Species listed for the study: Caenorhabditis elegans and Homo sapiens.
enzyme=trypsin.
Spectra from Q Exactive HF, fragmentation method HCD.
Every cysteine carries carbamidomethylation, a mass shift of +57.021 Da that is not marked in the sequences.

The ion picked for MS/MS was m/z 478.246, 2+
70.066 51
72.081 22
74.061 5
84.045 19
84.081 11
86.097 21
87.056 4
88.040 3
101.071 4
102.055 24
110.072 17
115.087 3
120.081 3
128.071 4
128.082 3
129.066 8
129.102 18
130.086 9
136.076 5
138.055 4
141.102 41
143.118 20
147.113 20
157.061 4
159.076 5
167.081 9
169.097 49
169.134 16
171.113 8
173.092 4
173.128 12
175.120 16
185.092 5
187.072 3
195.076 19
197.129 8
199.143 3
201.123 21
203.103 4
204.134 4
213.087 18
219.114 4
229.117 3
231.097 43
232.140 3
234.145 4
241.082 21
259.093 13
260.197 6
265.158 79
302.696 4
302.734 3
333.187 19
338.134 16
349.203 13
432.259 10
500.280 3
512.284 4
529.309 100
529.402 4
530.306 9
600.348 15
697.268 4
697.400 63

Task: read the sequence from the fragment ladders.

Charge 2+ and m/z 478.246 put the neutral mass of the precursor at 954.477 Da.

Beginning at water plus a proton (19.018), read the y ions from the C-terminus:
y1 175.120: +156.102 = R
y3 333.187: +158.067 = a gap that may be A + S, or G + T (this step gives no order)
y4 432.259: +99.072 = V
y5 529.309: +97.050 = P
y6 600.348: +71.039 = A
y7 697.400: +97.052 = P
Step from the final y ion to the whole peptide (MH+): 258.08 = a gap consistent with E + E

What the steps support is <gap 258.08>PAPV<gap 158.067>R; they leave the rest open.

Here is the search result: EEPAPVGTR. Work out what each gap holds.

- EE: calculated 258.085, observed 258.08
- GT: calculated 158.069, observed 158.067
Its calculated mass is 954.477 Da, and the precursor gives 954.477.

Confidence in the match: 0.99
Ion assignments: {"70.066": "imm. P", "72.081": "imm. V", "74.061": "imm. T", "84.045": "imm. E-H2O", "102.055": "a1", "141.102": "internal PA-CO", "159.076": "internal GT", "169.097": "internal PA", "169.134": "internal PV-CO", "175.120": "y1", "197.129": "internal PV", "231.097": "a2", "241.082": "b2-H2O", "259.093": "b2", "265.158": "y5²⁺", "333.187": "y3", "338.134": "b3-H2O", "349.203": "y7²⁺", "432.259": "y4", "512.284": "y5-NH3", "529.309": "y5", "600.348": "y6", "697.400": "y7"}